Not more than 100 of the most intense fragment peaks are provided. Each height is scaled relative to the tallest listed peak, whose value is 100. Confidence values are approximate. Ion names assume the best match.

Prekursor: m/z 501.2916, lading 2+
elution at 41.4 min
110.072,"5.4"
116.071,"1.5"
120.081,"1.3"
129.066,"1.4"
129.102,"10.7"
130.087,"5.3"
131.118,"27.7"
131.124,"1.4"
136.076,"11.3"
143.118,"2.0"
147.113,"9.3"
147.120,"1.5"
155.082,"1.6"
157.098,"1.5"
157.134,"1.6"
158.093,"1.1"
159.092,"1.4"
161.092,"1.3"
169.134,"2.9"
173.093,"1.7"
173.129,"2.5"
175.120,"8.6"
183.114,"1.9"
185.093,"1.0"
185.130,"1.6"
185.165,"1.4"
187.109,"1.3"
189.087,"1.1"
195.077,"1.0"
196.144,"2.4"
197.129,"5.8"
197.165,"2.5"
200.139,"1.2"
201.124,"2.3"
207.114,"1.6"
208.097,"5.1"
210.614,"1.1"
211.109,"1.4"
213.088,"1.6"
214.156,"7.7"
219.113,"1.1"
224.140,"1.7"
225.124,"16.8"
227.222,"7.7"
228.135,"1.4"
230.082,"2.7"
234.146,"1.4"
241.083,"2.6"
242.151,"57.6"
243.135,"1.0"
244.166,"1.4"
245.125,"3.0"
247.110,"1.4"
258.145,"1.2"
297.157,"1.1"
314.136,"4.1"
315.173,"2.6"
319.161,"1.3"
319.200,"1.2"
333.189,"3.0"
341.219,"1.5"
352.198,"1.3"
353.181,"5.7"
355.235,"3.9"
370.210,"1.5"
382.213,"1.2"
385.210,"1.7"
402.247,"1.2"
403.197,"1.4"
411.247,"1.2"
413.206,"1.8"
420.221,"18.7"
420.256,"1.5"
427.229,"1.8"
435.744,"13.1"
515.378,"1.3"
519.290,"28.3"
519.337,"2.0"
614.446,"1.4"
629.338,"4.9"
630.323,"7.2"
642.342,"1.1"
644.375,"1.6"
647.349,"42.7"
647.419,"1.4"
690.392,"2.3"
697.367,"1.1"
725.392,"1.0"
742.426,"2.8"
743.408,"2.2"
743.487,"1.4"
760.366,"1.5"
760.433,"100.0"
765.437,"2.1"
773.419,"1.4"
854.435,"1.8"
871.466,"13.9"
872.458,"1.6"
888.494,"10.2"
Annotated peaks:
- y(7), 760.433
- b(2), 242.151
- y(6), 647.349
- y(5), 519.290
- y(4), 420.221
- b(2)-NH3, 225.124
- y(8)-NH3, 871.466
- y(8)-H2O 2+, 435.744
- y(8), 888.494
- y(1), 175.120
- a(2), 214.156
- y(6)-NH3, 630.323
- y(6)-H2O, 629.338
- b(3), 355.235
- y(2)-NH3, 245.125
- y(3), 333.189
- y(7)-H2O, 742.426
- y(7)-NH3, 743.408
- b(2)-H2O, 224.140
- int. IQV, 341.219
- int. QIQ, 370.210
- y(4)-NH3, 403.197
- int. QV, 228.135
- int. VS, 187.109
- int. QV-CO, 200.139
- int. VSA, 258.145
- y(1)-NH3, 158.093
- y(4) 2+, 210.614
Candidates, best first:
  IQIQVSASR: 0.99
Precursor mass error: +2.1 ppm | Matched intensity: 65% | Cleavages seen: 7 of 8 | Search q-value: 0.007 | Source protein: Vitellogenin 3, phosvitinless isoform X1 (vtg3, A0AC58GPD5) | Taxon: Danio rerio | Order taken from the database: A7-S8

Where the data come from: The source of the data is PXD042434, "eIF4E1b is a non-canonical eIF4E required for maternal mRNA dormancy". The sample under study is from Danio rerio. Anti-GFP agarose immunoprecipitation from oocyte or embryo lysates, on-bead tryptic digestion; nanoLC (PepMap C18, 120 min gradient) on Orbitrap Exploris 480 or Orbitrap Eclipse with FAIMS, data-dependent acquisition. The protease used was trypsin. MS/MS fragmentation: HCD.